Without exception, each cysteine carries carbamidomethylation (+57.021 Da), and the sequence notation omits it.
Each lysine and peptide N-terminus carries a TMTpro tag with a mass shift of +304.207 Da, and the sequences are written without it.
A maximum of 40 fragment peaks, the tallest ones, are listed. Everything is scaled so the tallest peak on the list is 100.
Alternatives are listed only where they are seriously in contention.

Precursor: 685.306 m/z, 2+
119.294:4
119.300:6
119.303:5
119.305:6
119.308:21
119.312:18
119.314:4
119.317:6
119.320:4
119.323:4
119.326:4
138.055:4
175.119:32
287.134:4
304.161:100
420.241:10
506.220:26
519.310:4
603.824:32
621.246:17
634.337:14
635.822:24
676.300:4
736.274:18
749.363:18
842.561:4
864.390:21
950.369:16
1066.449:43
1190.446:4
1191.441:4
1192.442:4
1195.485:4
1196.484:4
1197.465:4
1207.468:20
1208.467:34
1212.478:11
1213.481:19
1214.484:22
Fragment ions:
| m/z | ion |
|---|---|
| 304.161 | y2 |
| 1066.449 | b7 |
| 175.119 | y1 |
| 506.220 | y4 |
| 864.390 | b5 |
| 736.274 | y6 |
| 749.363 | b4 |
| 621.246 | y5 |
| 950.369 | y8 |
| 634.337 | b3 |
| 420.241 | b1 |
| 1196.484 | b8 isotope |
| 287.134 | y2-NH3 |
| 1195.485 | b8 |
| 676.300 | p-H2O++ |
| 519.310 | b2 |
Assignment: DVDDDSDER
Assignment confidence: 99%
Modifications: only the fixed ones
Formula: C47[13C]7H85N13[15N]2O26
Monoisotopic mass: 1368.5966 Da
Intensity explained: 56%
Species: Mus musculus
Observed mass: 1368.597 Da
Order taken from the database: S6-D7

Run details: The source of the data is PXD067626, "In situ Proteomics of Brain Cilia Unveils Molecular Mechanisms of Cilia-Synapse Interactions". Source species: Mus musculus. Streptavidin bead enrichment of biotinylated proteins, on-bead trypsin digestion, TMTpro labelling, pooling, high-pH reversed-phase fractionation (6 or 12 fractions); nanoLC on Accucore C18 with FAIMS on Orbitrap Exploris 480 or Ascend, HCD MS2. Conditions of this sample: extract: streptavidin-enriched biotinylated proteins. For digestion, trypsin was used. MS/MS fragmentation: HCD.